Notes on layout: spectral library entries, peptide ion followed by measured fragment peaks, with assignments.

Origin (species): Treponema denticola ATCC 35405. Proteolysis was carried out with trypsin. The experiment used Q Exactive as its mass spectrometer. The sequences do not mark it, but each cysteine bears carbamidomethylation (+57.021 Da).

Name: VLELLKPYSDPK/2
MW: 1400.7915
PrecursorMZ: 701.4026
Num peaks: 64
120.081 28
129.102 100 y1-18
130.086 28 y1-17
133.043 8
136.076 31 imm. Y
141.102 6
143.118 6
147.113 37 y1
155.082 10
157.134 4
169.097 12
169.133 8
171.113 5
173.129 9
175.119 18
181.061 7
183.113 9
183.149 6
185.092 5
185.165 28 a2
186.124 8
192.080 8
197.128 7
198.088 5
199.107 5
201.123 18
211.144 4
213.087 5
213.160 27 b2
215.138 9
223.156 10
226.120 6
226.155 11 y2-18
230.077 4
233.129 4
235.109 4
240.134 5
242.186 8
243.133 14
244.166 56 y2
251.150 7
254.150 10
261.124 5
262.086 6
268.166 5
303.112 8
304.161 15
307.143 14
329.145 18
342.203 24 b3
356.219 10 int LEL
442.231 4
442.719 4
455.288 12 b4
463.183 15 int PYSD
591.276 10 y5-18
706.339 15 y6
817.444 11
824.538 7
834.428 5 y7
884.424 13
983.500 4
1028.432 5
1068.578 6
Confidence: confident

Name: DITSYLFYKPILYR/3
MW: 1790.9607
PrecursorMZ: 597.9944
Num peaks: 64
120.081 17 imm. F
126.055 5
129.102 38
130.086 18
136.076 54 imm. Y
141.102 21
143.118 5
147.113 23
156.102 13
161.092 4
169.097 18
175.119 13 y1
183.113 7
183.149 13
189.087 5
195.113 6
201.123 100 a2
211.144 21
223.108 8
229.118 9 b2
233.165 8
240.134 19
246.181 8
249.159 7
251.102 8
261.159 5
266.150 9
277.154 6
283.144 4
292.165 5
299.172 4
311.207 6
317.218 7
324.228 7 int PIL
334.139 18 int TSY-18
337.187 13
339.201 4
352.150 8 int TSY
364.186 4 int SYL
436.255 6
446.260 4
538.299 4
539.303 4
564.311 4
565.315 4
611.351 15
635.351 14
636.353 17
644.376 4 y5-17
661.403 37 y5
748.436 5
749.437 9
758.442 6
759.444 12
789.497 13 y6
858.512 6
878.481 9
929.548 7
949.516 4
952.560 18 y7
1000.587 6
1097.637 4
1099.629 18 y8
1212.715 5 y9
Confidence: confident

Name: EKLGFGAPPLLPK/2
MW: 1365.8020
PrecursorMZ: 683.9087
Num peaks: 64
120.081 22 imm. F
129.102 100 y1-18
130.086 14 y1-17
136.076 25
141.102 5
147.113 26 y1
159.092 5
162.091 5
169.097 4
175.119 5
183.149 5
184.108 9
186.124 13
195.113 4
201.124 7
204.134 7
207.113 4
211.144 6
212.103 21
212.138 7
214.119 5
222.124 10
226.121 4 int GAP
226.155 15 y2-18
229.098 4
239.114 10
240.134 41 b2-18
244.166 59 y2
251.150 5
258.145 17 b2
270.181 8
275.171 3
283.177 4
308.197 20 int PPL
311.171 7
325.223 13
327.204 4
330.145 4
333.156 4 int GFGA
335.208 7
352.197 4 b7^2
353.219 9 b3-18
357.250 6 y3
371.229 15 b3
393.286 11
397.221 4
421.281 38 int PPLL
503.285 6
521.343 4
549.340 9
567.389 4 y5
602.349 4 b12-17^2
640.345 3
664.440 37 y6
703.378 5 b7
704.369 4
725.434 6
753.432 11
792.500 6 y8
866.510 4
958.561 4
996.591 7 y10
1015.570 7
1057.628 6
Confidence: confident

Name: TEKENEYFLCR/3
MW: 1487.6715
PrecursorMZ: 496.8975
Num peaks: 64
120.081 74 imm. F
129.102 81
130.086 44
133.043 7 imm. C(cam)
136.076 100 imm. Y
140.070 8
141.066 7
143.118 33
147.113 47
158.092 12 y1-17
159.077 6
168.066 6
169.134 7
173.128 10
175.119 34 y1
185.092 6
187.072 8
197.129 7
199.180 15
201.123 8
203.060 6
203.102 11 a2
226.119 6
231.096 8 b2
233.164 11
239.114 13
240.136 7
253.093 29
260.197 12
279.098 11
283.144 7
290.162 7
300.156 8
308.171 10
311.138 8
318.123 23 y2-17
335.149 27 y2
398.145 11
411.711 26
416.154 16
423.199 13
426.166 9
431.207 6 y3-17
448.234 40 y3
449.181 7
488.233 6 b4
535.228 11
554.256 7
558.268 7
563.224 28
570.331 8
580.232 46
586.262 15
595.303 54 y4
648.310 6
676.306 9
685.361 10
693.317 20
702.370 6
731.321 7 b6
733.329 7
758.365 14 y5
806.398 5
822.419 8
Confidence: confident

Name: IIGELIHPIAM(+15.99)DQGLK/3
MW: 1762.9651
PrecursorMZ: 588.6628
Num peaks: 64
122.071 2
129.102 16 y1-18
130.086 16 y1-17
136.075 6
147.113 18 y1
150.066 5
159.076 5
166.061 6
171.113 7
183.150 12
187.071 22
199.181 100 a2
211.144 8
223.155 5
227.176 15 b2
234.124 3
235.120 8
251.150 10
260.197 4 y2
272.160 8
279.109 6
300.155 58 int IGE
317.220 10 y3
330.193 6
364.233 8 int LIH
365.220 2
371.226 2
385.245 7 a4
392.193 8
413.240 14 b4
427.266 6 y4-18
428.251 13 y4-17
437.214 7
445.276 17 y4
477.279 2
480.244 3
494.761 5 y9^2
505.277 8
522.296 21
522.784 5
523.308 5
531.291 8
544.243 6 int PIAM(+15.99)D
550.300 23
554.284 3 y10-18^2
560.304 6 y5
608.307 3
624.352 7
643.344 9 y6-64
663.382 2
714.379 14 y7-64
778.385 8 y7
814.413 2
827.470 8
891.457 3 y8
906.496 2
907.504 5
924.514 67 y9-64
988.514 24 y9
1043.565 7
1061.585 9
1062.575 6
1107.558 3 y10-18
1125.567 6 y10
Confidence: confident